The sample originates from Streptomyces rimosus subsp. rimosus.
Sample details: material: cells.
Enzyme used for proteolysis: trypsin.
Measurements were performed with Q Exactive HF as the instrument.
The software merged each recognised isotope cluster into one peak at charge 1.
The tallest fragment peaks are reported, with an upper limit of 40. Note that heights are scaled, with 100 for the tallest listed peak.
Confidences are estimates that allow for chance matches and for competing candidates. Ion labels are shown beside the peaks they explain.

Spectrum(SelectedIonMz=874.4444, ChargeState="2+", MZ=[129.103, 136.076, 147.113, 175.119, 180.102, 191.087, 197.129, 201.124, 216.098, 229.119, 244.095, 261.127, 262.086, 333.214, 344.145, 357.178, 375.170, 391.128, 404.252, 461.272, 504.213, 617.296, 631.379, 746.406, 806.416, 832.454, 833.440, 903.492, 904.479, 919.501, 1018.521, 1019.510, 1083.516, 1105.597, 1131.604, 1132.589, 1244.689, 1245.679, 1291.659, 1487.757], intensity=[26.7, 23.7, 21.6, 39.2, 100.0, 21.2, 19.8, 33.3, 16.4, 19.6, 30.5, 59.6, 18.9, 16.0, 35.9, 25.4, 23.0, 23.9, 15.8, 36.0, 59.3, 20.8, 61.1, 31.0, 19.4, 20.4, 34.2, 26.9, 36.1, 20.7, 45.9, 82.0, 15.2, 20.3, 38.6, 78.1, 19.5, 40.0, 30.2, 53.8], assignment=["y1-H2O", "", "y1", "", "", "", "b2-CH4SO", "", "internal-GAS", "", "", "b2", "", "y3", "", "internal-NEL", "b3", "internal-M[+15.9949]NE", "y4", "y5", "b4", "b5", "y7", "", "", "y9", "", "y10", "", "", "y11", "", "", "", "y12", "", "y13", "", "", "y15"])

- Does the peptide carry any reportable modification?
  Yes. Reportable: oxidation on M2.

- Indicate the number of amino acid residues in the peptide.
  Residue count: 17.

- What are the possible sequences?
  LM[+15.9949]NELLDASNGLGASVK
Posterior probability: 0.99

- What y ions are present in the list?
  y1, y3, y4, y5, y7, y9, y10, y11, y12, y13 and y15.

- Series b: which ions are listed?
  b2, b3, b4 and b5.

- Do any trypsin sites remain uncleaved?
  There are none.